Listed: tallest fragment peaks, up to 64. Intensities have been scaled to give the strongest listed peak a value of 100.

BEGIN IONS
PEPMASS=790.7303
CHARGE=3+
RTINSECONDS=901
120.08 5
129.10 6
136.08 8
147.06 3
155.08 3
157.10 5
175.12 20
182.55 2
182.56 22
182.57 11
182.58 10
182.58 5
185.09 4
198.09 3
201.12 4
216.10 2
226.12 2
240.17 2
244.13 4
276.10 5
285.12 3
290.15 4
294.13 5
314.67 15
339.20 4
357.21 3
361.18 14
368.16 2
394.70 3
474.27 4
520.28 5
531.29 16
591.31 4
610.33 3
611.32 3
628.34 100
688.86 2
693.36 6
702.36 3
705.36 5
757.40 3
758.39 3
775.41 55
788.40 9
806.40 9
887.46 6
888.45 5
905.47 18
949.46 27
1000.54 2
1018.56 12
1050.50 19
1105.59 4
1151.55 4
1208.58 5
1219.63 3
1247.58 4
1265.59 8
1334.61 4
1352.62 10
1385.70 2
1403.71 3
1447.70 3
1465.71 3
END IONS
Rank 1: KDLYANTVLSGGSTM[+57.0215]FPGIADR (prob. 70%)
Fragment annotation: 628.34 y6 | 775.41 y7 | 175.12 y1 | 905.47 b8 | 531.29 y5 | 314.67 y6++ | 361.18 y3 | 1018.56 b9 | 1352.62 y13 | 806.40 b7 | 788.40 b7-H2O | 1265.59 y12 | 136.08 imm(Y) | 887.46 b8-H2O | 888.45 b8-NH3 | 120.08 imm(F) | 520.28 b4 | 1208.58 y11 | 705.36 b6 | 474.27 y4 | 290.15 y2 | 1334.61 y13-H2O | 591.31 b5 | 1247.58 y12-H2O | 339.20 b3-H2O | 1105.59 b10 | 244.13 b2 | 201.12 internal TV | 1151.55 y10 | 1465.71 y14 | 198.09 internal NT-H2O | 611.32 y6-NH3 | 1447.70 y14-H2O | 394.70 b7-H2O++ | 357.21 b3 | 1219.63 b12 | 155.08 internal PG | 757.40 y7-H2O | 1000.54 b9-H2O | 226.12 b2-H2O | 216.10 internal NT

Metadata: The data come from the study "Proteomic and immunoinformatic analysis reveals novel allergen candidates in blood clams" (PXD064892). The protease used was trypsin. Acquired on Orbitrap Exploris 240.